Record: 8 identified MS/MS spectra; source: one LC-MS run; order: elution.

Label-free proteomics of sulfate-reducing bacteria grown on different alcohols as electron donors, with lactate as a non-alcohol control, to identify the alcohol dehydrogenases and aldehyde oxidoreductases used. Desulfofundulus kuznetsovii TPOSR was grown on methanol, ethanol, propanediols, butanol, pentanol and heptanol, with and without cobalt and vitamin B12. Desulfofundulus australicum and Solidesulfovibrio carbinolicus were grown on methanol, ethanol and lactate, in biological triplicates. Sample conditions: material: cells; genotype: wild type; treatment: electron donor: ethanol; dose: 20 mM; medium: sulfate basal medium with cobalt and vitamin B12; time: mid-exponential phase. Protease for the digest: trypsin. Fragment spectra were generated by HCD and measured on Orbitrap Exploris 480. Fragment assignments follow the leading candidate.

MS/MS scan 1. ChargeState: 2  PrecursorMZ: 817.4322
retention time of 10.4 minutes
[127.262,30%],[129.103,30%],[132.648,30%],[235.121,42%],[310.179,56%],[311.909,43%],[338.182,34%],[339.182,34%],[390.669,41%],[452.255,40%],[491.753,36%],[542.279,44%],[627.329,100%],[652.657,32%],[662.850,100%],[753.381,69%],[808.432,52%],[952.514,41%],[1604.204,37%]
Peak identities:
  310.179 y2 +YK
  452.255 y4 +AA
  753.381 y13 2+
  491.753 b8 2+
  542.279 b9 2+ +T
  627.329 b11 2+ +VA
  662.850 b12 2+ +A
  129.103 y1-H2O
  808.432 prec-H2O 2+
  235.121 PH internal
  338.182 HTV internal
Rank 1: KGPHYVYHTVAAYK
Probability correct: 90%

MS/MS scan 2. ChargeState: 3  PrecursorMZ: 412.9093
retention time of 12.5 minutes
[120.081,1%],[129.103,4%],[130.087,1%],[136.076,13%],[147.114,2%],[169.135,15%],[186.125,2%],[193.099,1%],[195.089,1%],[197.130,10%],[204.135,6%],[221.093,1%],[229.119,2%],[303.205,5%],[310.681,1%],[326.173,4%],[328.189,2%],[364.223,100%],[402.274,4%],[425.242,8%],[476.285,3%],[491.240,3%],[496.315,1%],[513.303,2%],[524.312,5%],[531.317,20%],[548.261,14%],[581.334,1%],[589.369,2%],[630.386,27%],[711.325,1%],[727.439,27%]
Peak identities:
  476.285 y4
  589.369 y5 +L
  195.089 b2 +GH
  186.125 y3-H2O 2+
  513.303 y9-NH3 2+
  581.334 y10-H2O 2+
Rank 1: GHDKPLLSTIR
Probability correct: 90%
Probably mixed in: VPVEVVGK (2+), giving y1 147.114, b2 197.130, y2 204.135, y3 303.205, y4 402.274, b4 425.242, b5 524.312, y5 531.317, y6 630.386, y7 727.439

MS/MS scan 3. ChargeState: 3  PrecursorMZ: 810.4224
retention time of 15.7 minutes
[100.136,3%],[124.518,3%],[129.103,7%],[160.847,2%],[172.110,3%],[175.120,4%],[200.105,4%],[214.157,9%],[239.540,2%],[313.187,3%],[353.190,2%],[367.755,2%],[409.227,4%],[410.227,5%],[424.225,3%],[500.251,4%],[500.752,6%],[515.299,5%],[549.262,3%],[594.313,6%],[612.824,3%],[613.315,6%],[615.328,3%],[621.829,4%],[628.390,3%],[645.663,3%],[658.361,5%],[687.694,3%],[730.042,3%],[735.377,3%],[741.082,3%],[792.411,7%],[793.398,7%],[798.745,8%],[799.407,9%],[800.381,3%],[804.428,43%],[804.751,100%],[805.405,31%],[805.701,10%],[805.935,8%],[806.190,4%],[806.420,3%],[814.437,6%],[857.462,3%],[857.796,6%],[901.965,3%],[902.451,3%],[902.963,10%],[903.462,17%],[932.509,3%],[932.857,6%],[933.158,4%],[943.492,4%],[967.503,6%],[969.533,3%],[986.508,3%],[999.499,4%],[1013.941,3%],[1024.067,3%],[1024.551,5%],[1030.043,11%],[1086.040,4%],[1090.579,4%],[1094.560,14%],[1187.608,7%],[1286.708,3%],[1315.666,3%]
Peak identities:
  175.120 y1 +R
  515.299 y5
  628.390 y6 +I
  814.437 y8 +GE
  943.492 y9 +E
  1090.579 y10 +F
  1187.608 y11 +P
  594.313 y11 2+
  658.361 y12 2+ +K
  1030.043 y19 2+
  1094.560 y20 2+ +E
  730.042 y20 3+
  621.829 b11 2+
  986.508 b18 2+
  1086.040 y20-NH3 2+
  353.190 b3-H2O
  549.262 b10-NH3 2+
  612.824 b11-H2O 2+
  613.315 b11-NH3 2+
  735.377 b13-NH3 2+
  799.407 b14-H2O 2+
  214.157 a2
  804.428 prec-H2O 3+
  804.751 prec-NH3 3+
Rank 1: QIESEAKRGDKPFEGEIGVSPR
Probability correct: 90%

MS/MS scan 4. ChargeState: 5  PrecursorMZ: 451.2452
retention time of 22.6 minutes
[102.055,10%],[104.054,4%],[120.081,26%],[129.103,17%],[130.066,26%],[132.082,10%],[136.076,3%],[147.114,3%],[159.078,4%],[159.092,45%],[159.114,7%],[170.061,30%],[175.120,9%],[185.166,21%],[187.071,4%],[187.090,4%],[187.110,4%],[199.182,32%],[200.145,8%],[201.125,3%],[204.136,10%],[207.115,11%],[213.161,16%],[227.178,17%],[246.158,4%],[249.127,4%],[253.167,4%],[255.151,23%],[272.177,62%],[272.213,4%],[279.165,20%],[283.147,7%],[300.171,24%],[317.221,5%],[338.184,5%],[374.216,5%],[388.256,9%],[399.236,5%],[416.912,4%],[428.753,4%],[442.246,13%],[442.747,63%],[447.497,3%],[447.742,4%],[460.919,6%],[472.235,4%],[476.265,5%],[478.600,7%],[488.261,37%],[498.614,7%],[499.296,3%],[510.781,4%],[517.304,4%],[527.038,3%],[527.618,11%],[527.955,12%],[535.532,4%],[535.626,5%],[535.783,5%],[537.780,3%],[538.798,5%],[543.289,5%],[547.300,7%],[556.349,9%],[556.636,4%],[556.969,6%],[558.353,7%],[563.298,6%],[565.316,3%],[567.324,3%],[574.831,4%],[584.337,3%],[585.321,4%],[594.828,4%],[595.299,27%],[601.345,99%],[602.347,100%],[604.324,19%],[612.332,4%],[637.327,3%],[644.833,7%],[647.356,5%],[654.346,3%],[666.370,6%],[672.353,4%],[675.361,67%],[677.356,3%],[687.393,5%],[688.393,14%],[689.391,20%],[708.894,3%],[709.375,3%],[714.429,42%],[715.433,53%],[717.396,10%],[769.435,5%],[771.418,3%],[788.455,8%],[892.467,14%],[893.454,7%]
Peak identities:
  175.120 y1 +R
  338.184 y2 +Y
  565.316 y4 +IN
  666.370 y5 +T
  892.467 y7 +PE
  510.781 y8 2+ +K
  574.831 y9 2+ +K
  717.396 y12 2+ +GEV
  478.600 y12 3+
  527.618 y13 3+ +F
  556.636 y14 3+ +S
  399.236 b3 +IRE
  585.321 b4 +W
  672.353 b5 +S
  563.298 b14 3+
  547.300 y4-H2O
  708.894 y12-NH3 2+
  253.167 b2-NH3
  654.346 b5-H2O
  102.055 immonium E
  120.081 immonium F
  136.076 immonium Y
  159.092 immonium W
  527.955 y13 3+ isotope
  556.969 y14 3+ isotope
Rank 1: IREWSFGEVKKPETINYR
Probability correct: 90%
Probably mixed in: WLINQAR (2+), giving y2 246.158, b2 300.171, y3 374.216, y4 488.261, y5 601.345, y6 714.429

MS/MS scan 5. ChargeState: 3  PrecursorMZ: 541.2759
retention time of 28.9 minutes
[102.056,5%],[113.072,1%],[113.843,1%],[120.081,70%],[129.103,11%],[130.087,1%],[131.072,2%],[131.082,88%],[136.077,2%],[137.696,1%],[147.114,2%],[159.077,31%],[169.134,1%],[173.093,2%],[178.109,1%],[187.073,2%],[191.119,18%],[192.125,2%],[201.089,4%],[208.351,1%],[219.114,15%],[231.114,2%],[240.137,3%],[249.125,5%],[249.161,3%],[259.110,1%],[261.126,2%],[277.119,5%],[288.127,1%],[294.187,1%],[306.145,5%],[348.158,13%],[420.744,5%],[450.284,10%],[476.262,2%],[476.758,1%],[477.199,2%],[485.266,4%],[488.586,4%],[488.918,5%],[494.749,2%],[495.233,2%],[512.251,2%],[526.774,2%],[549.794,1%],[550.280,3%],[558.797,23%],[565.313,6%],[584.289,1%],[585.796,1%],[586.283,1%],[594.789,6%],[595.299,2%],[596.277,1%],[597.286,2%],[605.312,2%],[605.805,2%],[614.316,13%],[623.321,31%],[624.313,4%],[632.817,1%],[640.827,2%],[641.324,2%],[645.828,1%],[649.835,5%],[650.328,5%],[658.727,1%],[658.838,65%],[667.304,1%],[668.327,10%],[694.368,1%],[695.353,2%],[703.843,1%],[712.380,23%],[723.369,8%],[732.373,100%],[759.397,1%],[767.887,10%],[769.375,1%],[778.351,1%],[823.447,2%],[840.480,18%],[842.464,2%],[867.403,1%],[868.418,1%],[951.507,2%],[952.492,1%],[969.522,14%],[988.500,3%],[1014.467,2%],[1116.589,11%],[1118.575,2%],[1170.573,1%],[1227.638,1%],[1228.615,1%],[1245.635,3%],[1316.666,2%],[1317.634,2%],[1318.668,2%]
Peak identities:
  147.114 y1 +K
  294.187 y2 +F
  450.284 y3 +R
  565.313 y4 +D
  712.380 y5 +F
  840.480 y6 +K
  420.744 y6 2+
  969.522 y7 +E
  485.266 y7 2+
  1116.589 y8 +F
  558.797 y8 2+
  1245.635 y9 +E
  623.321 y9 2+
  1316.666 y10 +A
  658.838 y10 2+
  732.373 y11 2+ +F
  488.586 y11 3+
  767.887 y12 2+ +A
  159.077 b2 +SA
  306.145 b3 +F
  129.103 y1-H2O
  130.087 y1-NH3
  694.368 y5-H2O
  695.353 y5-NH3
  823.447 y6-NH3
  951.507 y7-H2O
  952.492 y7-NH3
  476.262 y7-H2O 2+
  476.758 y7-NH3 2+
  549.794 y8-H2O 2+
  550.280 y8-NH3 2+
  1227.638 y9-H2O
  1228.615 y9-NH3
  614.316 y9-H2O 2+
  649.835 y10-H2O 2+
  650.328 y10-NH3 2+
  723.369 y11-H2O 2+
  131.082 a2
  173.093 AE-CO internal
  191.119 AF-CO internal
  201.089 AE internal
  219.114 AF internal
  249.125 EF-CO internal
  259.110 EF-H2O internal
  277.119 EF internal
  348.158 FAE internal
  477.199 AEFE internal
  102.056 immonium E
  120.081 immonium F
  488.918 y11 3+ isotope
Rank 1: SAFAEFEKFDRFK
Probability correct: 99%

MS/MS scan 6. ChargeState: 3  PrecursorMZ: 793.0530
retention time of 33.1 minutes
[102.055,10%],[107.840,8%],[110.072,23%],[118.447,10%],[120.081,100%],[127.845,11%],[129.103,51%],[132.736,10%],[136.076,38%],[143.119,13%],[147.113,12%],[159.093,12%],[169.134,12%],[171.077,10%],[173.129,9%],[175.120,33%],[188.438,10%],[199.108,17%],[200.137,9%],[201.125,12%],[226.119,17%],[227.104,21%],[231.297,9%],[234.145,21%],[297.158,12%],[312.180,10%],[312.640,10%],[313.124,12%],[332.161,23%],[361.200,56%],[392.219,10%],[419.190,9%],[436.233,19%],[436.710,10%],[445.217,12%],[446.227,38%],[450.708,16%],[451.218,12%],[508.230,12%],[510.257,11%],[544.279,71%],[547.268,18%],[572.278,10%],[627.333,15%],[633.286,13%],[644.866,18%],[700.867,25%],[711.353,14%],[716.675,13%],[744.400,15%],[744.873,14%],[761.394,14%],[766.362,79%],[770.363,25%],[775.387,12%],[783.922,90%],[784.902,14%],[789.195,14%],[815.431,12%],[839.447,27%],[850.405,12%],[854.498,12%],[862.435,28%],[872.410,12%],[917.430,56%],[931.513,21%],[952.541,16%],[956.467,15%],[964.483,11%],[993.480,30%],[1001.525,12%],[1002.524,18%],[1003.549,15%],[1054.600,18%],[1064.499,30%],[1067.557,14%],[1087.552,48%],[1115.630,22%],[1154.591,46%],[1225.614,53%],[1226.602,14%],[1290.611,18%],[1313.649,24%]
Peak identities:
  147.113 y1 +K
  234.145 y2 +S
  446.227 y4 +PD
  862.435 y8
  1087.552 y10 +PQ
  544.279 y10 2+
  1313.649 y12 +PE
  436.233 b4
  770.363 b7 +YGN
  917.430 b8 +F
  1064.499 b9 +F
  1290.611 b11 +PE
  129.103 y1-H2O
  450.708 b8-NH3 2+
  572.278 b10-H2O 2+
  297.158 PQA internal
  102.055 immonium E
  110.072 immonium H
  120.081 immonium F
  136.076 immonium Y
Rank 1: ANHLYGNFFPEPQAMLTPDSK
Probability correct: 99%

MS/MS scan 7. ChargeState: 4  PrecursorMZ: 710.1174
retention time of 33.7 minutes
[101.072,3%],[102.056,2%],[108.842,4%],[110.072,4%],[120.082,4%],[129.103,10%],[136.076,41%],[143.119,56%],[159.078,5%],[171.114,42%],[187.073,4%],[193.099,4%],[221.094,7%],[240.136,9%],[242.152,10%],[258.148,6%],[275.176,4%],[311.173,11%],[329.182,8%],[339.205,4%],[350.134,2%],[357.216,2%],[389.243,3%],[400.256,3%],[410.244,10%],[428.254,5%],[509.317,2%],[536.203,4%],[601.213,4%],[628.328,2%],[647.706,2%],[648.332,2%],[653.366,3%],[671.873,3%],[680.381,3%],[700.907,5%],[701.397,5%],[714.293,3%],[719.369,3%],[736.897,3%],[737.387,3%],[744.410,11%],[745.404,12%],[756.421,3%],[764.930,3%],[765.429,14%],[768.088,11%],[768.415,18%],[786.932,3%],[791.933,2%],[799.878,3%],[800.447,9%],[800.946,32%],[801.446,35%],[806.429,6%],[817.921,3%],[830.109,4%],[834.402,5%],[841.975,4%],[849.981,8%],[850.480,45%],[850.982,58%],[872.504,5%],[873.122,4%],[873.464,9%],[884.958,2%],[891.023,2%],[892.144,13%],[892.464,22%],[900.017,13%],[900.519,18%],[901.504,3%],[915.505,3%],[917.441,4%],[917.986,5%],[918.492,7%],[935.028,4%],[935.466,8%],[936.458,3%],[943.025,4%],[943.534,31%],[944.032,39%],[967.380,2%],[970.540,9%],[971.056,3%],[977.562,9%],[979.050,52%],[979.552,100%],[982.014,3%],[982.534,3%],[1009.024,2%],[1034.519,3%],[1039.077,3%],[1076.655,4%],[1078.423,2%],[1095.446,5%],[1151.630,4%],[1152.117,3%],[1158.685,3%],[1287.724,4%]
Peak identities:
  389.243 y3 +LEK
  977.562 y8
  1076.655 y9 +V
  671.873 y11 2+ +EH
  817.921 y13 2+ +YE
  917.986 y15 2+ +SL
  982.014 y16 2+ +K
  1151.630 y19 2+ +PEL
  768.088 y19 3+
  806.429 y20 3+ +D
  830.109 y21 3+ +A
  873.122 y22 3+ +E
  221.094 b2 +YG
  350.134 b3 +E
  536.203 b5 +AD
  129.103 y1-H2O
  258.148 y2-H2O
  193.099 a2
  102.056 immonium E
  110.072 immonium H
  120.082 immonium F
  136.076 immonium Y
  873.464 y22 3+ isotope
  918.492 y15 2+ isotope
Rank 1: YGEADPELKSLYEEHVAFEKILEK
Probability correct: 90%
Probably mixed in: AVASVVAELETLAKPTRDQK (3+), giving b2 171.114, b3 242.152, b4 329.182, b5 428.254, y7 872.504, y8 943.534

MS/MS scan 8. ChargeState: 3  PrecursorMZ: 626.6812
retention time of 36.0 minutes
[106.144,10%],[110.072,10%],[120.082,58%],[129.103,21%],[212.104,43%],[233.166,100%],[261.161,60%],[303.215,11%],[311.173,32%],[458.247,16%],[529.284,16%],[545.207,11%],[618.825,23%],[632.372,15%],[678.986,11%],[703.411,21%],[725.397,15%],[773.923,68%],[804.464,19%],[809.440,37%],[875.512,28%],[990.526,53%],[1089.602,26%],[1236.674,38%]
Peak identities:
  303.215 y2 +RK
  632.372 y5 +TLD
  703.411 y6 +A
  804.464 y7 +T
  875.512 y8 +A
  990.526 y9 +D
  1089.602 y10 +V
  1236.674 y11 +F
  618.825 y11 2+
  725.397 y13 2+ +NV
  773.923 y14 2+ +P
  809.440 y15 2+ +A
  261.161 b2 +LF
  129.103 y1-H2O
  233.166 a2
  212.104 PN internal
  311.173 PNV internal
  120.082 immonium F
Rank 1: LFAPNVFVDATATLDRK
Probability correct: 99%